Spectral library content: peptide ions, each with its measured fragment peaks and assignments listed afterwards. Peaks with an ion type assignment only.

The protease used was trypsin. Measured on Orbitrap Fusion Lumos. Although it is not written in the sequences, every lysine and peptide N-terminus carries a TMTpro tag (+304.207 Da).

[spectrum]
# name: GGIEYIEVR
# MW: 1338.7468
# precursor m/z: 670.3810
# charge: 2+
|Product m/z|Relative|Annotation|
|---:|---:|---:|
|1066.574|46|b7|
|1038.578|4|a7|
|978.520|10|y8|
|937.530|24|b6|
|921.500|3|y7|
|909.534|6|a6|
|824.446|63|b5|
|808.410|7|y6|
|796.452|9|a5|
|679.376|41|y5|
|661.384|60|b4|
|633.389|4|a4|
|532.342|13|b3|
|516.313|6|y4|
|504.351|7|a3|
|419.258|9|b2|
|406.195|4|int(IEY)|
|403.228|7|y3|
|362.236|7|b1|
|305.214|12|intact tag|
|274.187|100|y2|
|257.161|12|y2-17|
|175.119|41|y1|
P(correct): 99%